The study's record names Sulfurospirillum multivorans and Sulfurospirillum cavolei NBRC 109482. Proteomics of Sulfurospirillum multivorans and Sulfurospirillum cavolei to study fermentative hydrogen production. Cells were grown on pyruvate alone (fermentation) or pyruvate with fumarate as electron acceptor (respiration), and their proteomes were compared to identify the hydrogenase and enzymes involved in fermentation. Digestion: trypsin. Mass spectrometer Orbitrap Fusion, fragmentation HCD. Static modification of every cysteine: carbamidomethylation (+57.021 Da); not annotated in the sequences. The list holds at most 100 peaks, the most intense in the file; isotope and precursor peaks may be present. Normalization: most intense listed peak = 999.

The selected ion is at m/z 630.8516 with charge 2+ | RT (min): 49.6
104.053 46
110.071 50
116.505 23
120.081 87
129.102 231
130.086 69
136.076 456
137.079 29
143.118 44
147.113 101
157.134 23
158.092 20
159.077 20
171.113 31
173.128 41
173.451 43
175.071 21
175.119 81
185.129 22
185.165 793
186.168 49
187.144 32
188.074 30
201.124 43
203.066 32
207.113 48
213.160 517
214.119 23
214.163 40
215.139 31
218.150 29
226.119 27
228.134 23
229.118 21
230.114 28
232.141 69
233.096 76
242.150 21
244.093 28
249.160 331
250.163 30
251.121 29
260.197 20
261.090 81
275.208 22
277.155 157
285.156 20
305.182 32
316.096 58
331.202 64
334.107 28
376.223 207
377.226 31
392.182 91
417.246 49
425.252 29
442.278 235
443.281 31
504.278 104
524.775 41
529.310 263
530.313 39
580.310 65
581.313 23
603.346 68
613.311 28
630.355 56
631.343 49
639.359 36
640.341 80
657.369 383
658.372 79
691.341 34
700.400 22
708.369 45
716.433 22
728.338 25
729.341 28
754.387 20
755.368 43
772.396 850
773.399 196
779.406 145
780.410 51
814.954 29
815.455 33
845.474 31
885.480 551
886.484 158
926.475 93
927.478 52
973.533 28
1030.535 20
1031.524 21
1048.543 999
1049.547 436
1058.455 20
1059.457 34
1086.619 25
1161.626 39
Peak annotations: 136.076 is Imm-Y; 137.079 is Imm-Y M+1; 143.118 is int. IG-CO; 158.092 is y1-NH3; 171.113 is int. IG; 175.119 is y1; 185.165 is a2; 186.168 is a2 M+1; 201.124 is int. LD-CO; 213.160 is b2; 214.163 is b2 M+1; 229.118 is int. LD; 232.141 is y2; 244.093 is int. DQ; 249.160 is int. IY-CO; 250.163 is int. IY-CO M+1; 277.155 is int. IY; 376.223 is b3; 377.226 is b3 M+1; 392.182 is int. YLD; 425.252 is y4-NH3; 442.278 is y4; 443.281 is y4 M+1; 524.775 is y9(2+); 529.310 is y5; 530.313 is y5 M+1; 639.359 is y6-H2O; 640.341 is y6-NH3; 657.369 is y6; 658.372 is y6 M+1; 754.387 is y7-H2O; 755.368 is y7-NH3; 772.396 is y7; 773.399 is y7 M+1; 885.480 is y8; 886.484 is y8 M+1; 1030.535 is y9-H2O; 1031.524 is y9-NH3; 1048.543 is y9; 1049.547 is y9 M+1; 1161.626 is y10
Sequences that fit:
* VIYLDQSPIGR 0.99
Mods: none | Chemical formula: C57H93N15O17 | Calculated mass: 1259.6874 Da | Share of listed intensity explained: 74% | Bonds covered: 9 of 10 | Measured neutral mass: 1259.689 Da